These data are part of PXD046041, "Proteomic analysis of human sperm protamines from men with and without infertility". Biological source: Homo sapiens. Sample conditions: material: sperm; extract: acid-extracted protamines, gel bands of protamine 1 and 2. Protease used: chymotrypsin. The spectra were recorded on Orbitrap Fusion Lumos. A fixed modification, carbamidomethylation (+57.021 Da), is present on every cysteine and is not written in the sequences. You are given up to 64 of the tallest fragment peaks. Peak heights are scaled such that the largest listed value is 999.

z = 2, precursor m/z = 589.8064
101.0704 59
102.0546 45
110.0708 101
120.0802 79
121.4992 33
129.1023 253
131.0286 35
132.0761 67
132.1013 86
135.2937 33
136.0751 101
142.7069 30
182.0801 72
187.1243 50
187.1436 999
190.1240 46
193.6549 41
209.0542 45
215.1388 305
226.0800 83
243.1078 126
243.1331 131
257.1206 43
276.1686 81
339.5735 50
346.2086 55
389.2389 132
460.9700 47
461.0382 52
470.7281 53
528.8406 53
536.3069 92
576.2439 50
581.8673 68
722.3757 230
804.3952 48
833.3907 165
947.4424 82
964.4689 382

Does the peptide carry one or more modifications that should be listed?
No, nothing to report.

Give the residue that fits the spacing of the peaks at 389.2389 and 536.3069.
The separation is 147.0680, consistent with phenylalanine (F) at residue mass 147.0684.

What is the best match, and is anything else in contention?
TLNQGEFKEL
Confidence: 99%

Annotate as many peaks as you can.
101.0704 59 imm(Q)
102.0546 45 imm(E)
110.0708 101 unknown
120.0802 79 imm(F)
121.4992 33 unknown
129.1023 253 unknown
131.0286 35 unknown
132.0761 67 unknown
132.1013 86 y1
135.2937 33 unknown
136.0751 101 unknown
142.7069 30 unknown
182.0801 72 unknown
187.1243 50 unknown
187.1436 999 a2
190.1240 46 unknown
193.6549 41 unknown
209.0542 45 unknown
215.1388 305 b2
226.0800 83 unknown
243.1078 126 internal-NQ
243.1331 131 y2-18
257.1206 43 unknown
276.1686 81 internal-FK
339.5735 50 unknown
346.2086 55 unknown
389.2389 132 y3
460.9700 47 unknown
461.0382 52 unknown
470.7281 53 unknown
528.8406 53 unknown
536.3069 92 y4
576.2439 50 unknown
581.8673 68 unknown
722.3757 230 y6
804.3952 48 unknown
833.3907 165 unknown
947.4424 82 y8-17
964.4689 382 y8

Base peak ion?
You are looking at a2 at m/z 187.1436, which corresponds to the first 2 residues (TL), charge 1+, minus CO.

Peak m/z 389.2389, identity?
m/z 389.2389 is labelled y3, which refers to the last 3 residues (KEL), charge 1+.

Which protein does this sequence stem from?
Protein S100-A9 (S100A9, P06702), residues 31 to 40.